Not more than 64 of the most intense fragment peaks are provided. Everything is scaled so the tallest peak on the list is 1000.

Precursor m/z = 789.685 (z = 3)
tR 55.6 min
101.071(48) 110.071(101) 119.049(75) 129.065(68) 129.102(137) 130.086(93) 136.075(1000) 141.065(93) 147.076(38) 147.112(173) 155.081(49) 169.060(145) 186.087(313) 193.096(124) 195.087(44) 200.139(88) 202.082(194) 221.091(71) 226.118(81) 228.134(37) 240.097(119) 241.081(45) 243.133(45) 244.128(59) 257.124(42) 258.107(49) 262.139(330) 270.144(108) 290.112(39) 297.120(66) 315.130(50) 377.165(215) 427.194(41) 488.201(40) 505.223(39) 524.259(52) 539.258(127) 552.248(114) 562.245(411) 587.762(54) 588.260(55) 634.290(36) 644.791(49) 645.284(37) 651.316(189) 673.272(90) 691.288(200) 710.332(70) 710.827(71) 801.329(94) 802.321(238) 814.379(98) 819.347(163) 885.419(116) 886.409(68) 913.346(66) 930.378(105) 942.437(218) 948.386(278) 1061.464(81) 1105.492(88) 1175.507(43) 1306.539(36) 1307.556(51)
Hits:
* ANATGHVYAGYSNLEQEGQDDK (99%)
Mods: none; Backbone bonds with an ion: 18 of 21; Residues the ladder does not order: A1-N2, T4-H6
Fragment annotation:
101.071(48)[imm Q] 110.071(101)[imm H] 119.049(75)[unknown] 129.065(68)[internal-AG] 129.102(137)[y1-H2O] 130.086(93)[y1-NH3] 136.075(1000)[imm Y] 141.065(93)[unknown] 147.076(38)[unknown] 147.112(173)[y1] 155.081(49)[unknown] 169.060(145)[b2-NH3] 186.087(313)[b2] 193.096(124)[internal-GY-CO] 195.087(44)[internal-GH] 200.139(88)[internal-NL-CO] 202.082(194)[internal-SN] 221.091(71)[internal-GY] 226.118(81)[unknown] 228.134(37)[internal-NL] 240.097(119)[b3-NH3] 241.081(45)[unknown] 243.133(45)[internal-LE] 244.128(59)[y2-H2O] 257.124(42)[b3] 258.107(49)[internal-EQ] 262.139(330)[y2] 270.144(108)[unknown] 290.112(39)[unknown] 297.120(66)[internal-QEG-H2O] 315.130(50)[internal-QEG] 377.165(215)[y3] 427.194(41)[unknown] 488.201(40)[y4-NH3] 505.223(39)[y4] 524.259(52)[a6] 539.258(127)[unknown] 552.248(114)[b6] 562.245(411)[y5] 587.762(54)[b12-H2O²⁺] 588.260(55)[y10²⁺] 634.290(36)[b7-NH3] 644.791(49)[b13-H2O²⁺] 645.284(37)[b13-NH3²⁺] 651.316(189)[b7] 673.272(90)[y6-H2O] 691.288(200)[y6] 710.332(70)[b14²⁺] 710.827(71)[b14²⁺ isotope] 801.329(94)[y7-H2O] 802.321(238)[y7-NH3] 814.379(98)[b8] 819.347(163)[y7] 885.419(116)[b9] 886.409(68)[unknown] 913.346(66)[unknown] 930.378(105)[y8-H2O] 942.437(218)[b10] 948.386(278)[y8] 1061.464(81)[y9] 1105.492(88)[b11] 1175.507(43)[y10] 1306.539(36)[unknown] 1307.556(51)[unknown]

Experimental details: Enzyme: trypsin. Mass spectrometer: Q Exactive. Fragmentation method: HCD.